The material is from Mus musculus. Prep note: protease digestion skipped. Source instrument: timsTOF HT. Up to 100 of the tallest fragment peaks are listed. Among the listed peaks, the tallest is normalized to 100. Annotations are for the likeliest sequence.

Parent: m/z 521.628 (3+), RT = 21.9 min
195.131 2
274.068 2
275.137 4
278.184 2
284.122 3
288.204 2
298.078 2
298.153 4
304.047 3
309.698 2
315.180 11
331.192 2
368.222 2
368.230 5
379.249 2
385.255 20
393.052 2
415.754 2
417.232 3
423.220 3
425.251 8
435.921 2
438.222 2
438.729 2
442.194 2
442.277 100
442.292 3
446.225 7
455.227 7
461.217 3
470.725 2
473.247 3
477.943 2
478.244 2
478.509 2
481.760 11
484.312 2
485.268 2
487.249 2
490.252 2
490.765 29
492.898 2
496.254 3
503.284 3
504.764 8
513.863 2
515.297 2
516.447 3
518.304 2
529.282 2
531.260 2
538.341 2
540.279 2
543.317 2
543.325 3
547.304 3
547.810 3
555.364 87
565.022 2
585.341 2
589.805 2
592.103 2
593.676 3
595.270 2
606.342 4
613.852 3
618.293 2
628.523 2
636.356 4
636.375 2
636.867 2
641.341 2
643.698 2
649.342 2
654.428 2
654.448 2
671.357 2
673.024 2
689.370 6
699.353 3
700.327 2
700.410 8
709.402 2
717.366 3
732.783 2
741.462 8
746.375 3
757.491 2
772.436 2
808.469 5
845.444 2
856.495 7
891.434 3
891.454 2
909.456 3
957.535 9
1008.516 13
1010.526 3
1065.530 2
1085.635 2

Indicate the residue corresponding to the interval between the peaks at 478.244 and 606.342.
Here the gap is 128.098, a match for lysine (K) with its residue mass of 128.095.

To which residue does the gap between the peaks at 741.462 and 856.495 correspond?
The step is 115.033; aspartate (D) has residue mass 115.027 and matches it.

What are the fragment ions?
mz,ion
288.204,y2
385.255,y3
442.277,y4
555.364,y5
278.184,y5++
654.428,y6
741.462,y7
856.495,y8
957.535,y9
1085.635,y10
543.317,y10++
636.356,y11++
700.410,y12++
478.244,b3
606.342,b4
909.456,b7
455.227,b7++
1008.516,b8
504.764,b8++
589.805,b10++
368.230,y3-NH3
425.251,y4-NH3
538.341,y5-NH3
275.137,b2-NH3
461.217,b3-NH3
689.370,b5-H2O
891.434,b7-H2O
446.225,b7-H2O++
496.254,b8-NH3++
315.180,internal KW
531.260,internal WKTD

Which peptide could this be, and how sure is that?
YKWKTDSVIGPIR
How sure: 99%

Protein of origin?
CUB and zona pellucida-like domain-containing protein 1 (Cuzd1, P70412), residues 527 to 539.